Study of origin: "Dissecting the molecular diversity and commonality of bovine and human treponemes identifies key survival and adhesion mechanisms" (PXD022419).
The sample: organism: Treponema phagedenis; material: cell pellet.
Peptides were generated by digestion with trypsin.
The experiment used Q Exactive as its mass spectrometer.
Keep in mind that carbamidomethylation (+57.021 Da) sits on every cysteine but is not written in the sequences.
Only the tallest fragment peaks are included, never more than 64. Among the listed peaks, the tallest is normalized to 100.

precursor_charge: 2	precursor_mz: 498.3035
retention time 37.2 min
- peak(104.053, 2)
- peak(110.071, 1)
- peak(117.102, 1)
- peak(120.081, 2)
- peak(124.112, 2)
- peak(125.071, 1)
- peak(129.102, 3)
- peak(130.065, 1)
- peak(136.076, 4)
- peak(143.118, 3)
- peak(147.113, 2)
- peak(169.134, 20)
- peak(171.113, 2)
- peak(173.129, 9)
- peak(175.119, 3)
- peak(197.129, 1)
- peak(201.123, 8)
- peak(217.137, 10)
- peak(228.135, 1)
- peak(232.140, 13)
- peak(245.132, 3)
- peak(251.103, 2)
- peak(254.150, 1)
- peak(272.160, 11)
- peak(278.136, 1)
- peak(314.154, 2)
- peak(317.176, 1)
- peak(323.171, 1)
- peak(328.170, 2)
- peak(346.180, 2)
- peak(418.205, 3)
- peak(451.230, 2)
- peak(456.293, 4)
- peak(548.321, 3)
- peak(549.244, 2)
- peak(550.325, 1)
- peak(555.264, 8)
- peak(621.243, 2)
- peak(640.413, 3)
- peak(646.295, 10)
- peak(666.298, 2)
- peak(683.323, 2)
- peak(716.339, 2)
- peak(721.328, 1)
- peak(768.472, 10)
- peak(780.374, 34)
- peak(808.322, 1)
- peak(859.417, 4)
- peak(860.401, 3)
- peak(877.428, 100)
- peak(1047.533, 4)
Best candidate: VQQAIPALR, 0.90
PTMs: none; Elemental formula: C44H78N14O12; Explained intensity: 7%; Bonds covered: 4 of 8; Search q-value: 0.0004; Stretches of unproven order: V1-Q2, A4-I5, P6-L8
Matched peaks:
- y(1), 175.119
- b(2), 228.135
- y(4), 456.293
- y(6), 640.413
- y(7), 768.472
Probably mixed in: LMTVAVPPQHADGR (3+), giving y(2) 232.140, b(2) 245.132, b(3) 346.180, y(4) 418.205, y(5) 555.264, y(6) 683.323, y(7) 780.374, y(8) 877.428, y(10) 1047.533